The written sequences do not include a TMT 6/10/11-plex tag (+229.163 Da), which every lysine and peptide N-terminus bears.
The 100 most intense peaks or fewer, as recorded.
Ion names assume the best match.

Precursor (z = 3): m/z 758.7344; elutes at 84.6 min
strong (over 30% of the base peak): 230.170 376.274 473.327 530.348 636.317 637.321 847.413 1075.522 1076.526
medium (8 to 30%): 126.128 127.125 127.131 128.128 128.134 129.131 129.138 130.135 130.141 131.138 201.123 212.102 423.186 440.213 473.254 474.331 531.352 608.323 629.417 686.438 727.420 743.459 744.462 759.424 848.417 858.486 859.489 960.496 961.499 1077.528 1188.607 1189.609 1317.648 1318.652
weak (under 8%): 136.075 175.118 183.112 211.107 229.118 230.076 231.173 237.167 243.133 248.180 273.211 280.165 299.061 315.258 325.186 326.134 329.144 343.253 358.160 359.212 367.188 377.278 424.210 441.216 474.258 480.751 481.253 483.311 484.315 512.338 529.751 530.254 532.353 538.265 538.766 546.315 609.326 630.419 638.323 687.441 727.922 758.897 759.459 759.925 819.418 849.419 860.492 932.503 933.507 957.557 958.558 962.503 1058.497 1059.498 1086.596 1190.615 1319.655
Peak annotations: 126.128 -> tag reporter, 127.125 -> tag reporter, 127.131 -> tag reporter, 128.128 -> tag reporter, 128.134 -> tag reporter, 129.131 -> tag reporter, 129.138 -> tag reporter, 130.135 -> tag reporter, 130.141 -> tag reporter, 131.138 -> tag reporter, 136.075 -> Imm-Y, 201.123 -> int LD-CO, 212.102 -> int PN, 229.118 -> int LD, 230.076 -> int DGG, 230.170 -> cleaved tag, 231.173 -> cleaved tag M+1, 237.167 -> y2²⁺, 243.133 -> int IE, 325.186 -> int PNL, 329.144 -> int VDGG, 358.160 -> int DIE, 359.212 -> b1, 376.274 -> y1, 377.278 -> y1 M+1, 440.213 -> int PNLD, 441.216 -> int PNLD M+1, 473.254 -> b2, 473.327 -> y2, 474.258 -> b2 M+1, 474.331 -> y2 M+1, 512.338 -> y3-H2O, 530.348 -> y3, 531.352 -> y3 M+1, 532.353 -> y3 M+2, 608.323 -> a3, 609.326 -> a3 M+1, 629.417 -> y4, 630.419 -> y4 M+1, 636.317 -> b3, 637.321 -> b3 M+1, 638.323 -> b3 M+2, 686.438 -> y5, 687.441 -> y5 M+1, 743.459 -> y6, 744.462 -> y6 M+1, 819.418 -> a5, 847.413 -> b5, 848.417 -> b5 M+1, 849.419 -> b5 M+2, 858.486 -> y7, 859.489 -> y7 M+1, 860.492 -> y7 M+2, 932.503 -> a6, 933.507 -> a6 M+1, 957.557 -> y8, 958.558 -> y8 M+1, 960.496 -> b6, 961.499 -> b6 M+1, 962.503 -> b6 M+2, 1058.497 -> b7-NH3, 1059.498 -> b7-NH3 M+1, 1075.522 -> b7, 1076.526 -> b7 M+1, 1077.528 -> b7 M+2, 1086.596 -> y9, 1188.607 -> b8, 1189.609 -> b8 M+1, 1190.615 -> b8 M+2, 1317.648 -> b9, 1318.652 -> b9 M+1, 1319.655 -> b9 M+2
Ranking:
  ENYPNLDIEVDGGVGPK - 0.99
Mods: only the fixed ones; Elemental formula: C95[13C]8H162N22[15N]2O33; Theoretical neutral mass: 2273.1945 Da; Intensity explained: 89%; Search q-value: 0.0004; Protein match: Ribulose-phosphate 3-epimerase (Rpe, Q95RV5); Measured neutral mass: 2273.181 Da; Stretches of unproven order: P4-N5

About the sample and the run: The analysed material came from Drosophila melanogaster. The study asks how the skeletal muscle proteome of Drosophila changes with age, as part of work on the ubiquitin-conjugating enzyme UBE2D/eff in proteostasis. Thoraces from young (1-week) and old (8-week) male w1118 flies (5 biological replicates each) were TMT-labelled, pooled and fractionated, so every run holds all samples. Sample details: run type: fraction series; strain: w1118; material: thorax (skeletal muscle), male; mixed conditions: age 1 week and 8 weeks; fraction: 5. Digestion was done with trypsin. MS/MS on Orbitrap Fusion, fragmentation by HCD.